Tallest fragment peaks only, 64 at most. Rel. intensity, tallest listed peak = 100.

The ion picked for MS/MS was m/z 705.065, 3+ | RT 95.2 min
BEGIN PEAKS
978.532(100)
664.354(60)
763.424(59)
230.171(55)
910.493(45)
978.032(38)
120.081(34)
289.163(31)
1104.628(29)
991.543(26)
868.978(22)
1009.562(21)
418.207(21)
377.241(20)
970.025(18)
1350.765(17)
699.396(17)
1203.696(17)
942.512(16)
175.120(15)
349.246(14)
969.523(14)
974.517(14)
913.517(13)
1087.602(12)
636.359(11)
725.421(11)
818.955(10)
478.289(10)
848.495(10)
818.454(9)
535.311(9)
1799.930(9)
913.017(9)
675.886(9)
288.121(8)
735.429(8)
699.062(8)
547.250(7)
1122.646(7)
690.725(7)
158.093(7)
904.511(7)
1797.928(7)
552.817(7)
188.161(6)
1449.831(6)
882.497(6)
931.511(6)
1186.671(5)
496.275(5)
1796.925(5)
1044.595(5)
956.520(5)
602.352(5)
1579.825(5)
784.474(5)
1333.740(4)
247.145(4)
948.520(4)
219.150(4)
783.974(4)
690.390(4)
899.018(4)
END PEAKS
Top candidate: [TMT6plex]-FTGEVFVLSK[TMT6plex]EEGGR
Certainty: 99%
Alternative assignments: none in contention
Modified residues: a TMT 6/10/11-plex tag on the N-terminus and a TMT 6/10/11-plex tag on K10
Formula: C90[13C]8H155N21[15N]2O28
Calculated mass: 2112.1621 Da
Share of listed intensity explained: 74%
Backbone bonds with an ion: 13 of 14
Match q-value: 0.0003
Protein's organism: Desulfitobacterium hafniense
Precursor neutral mass: 2112.173 Da
Assigned peaks: y1 175.120, y3 289.163, y4 418.207, y5 547.250, y6 904.511, y7 991.543, y7++ 496.275, y8 1104.628, y8++ 552.817, y9 1203.696, y9++ 602.352, y10 1350.765, y10++ 675.886, y11 1449.831, y11++ 725.421, y13++ 818.454, y14++ 868.978, b1 377.241, b2 478.289, b3 535.311, b4 664.354, b5 763.424, b6 910.493, b7 1009.562, b8 1122.646, b10++ 783.974, b11++ 848.495, b12++ 913.017, y1-NH3 158.093, y7-NH3 974.517, y8-NH3 1087.602, y9-NH3 1186.671, y10-NH3 1333.740, a1 349.246, a4 636.359, a5 735.429, a6 882.497, parent-H2O+++ 699.062, parent-NH3+++ 699.396, int VF-CO 219.150, int VF 247.145, int TGE 288.121, F immonium 120.081, cleaved tag 230.171, b10++ isotope 784.474, y13++ isotope 818.955, b12++ isotope 913.517

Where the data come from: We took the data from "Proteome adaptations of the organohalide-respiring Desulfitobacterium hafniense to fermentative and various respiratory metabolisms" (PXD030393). The sample was taken from Desulfitobacterium hafniense DCB-2. Experimental condition: strain: DCB-2; material: cells; extract: OFF-Gel peptide fraction; fraction: 03. Proteins were digested with trypsin. The peptide ions were fragmented by HCD; the mass spectrometer was Orbitrap Fusion Lumos.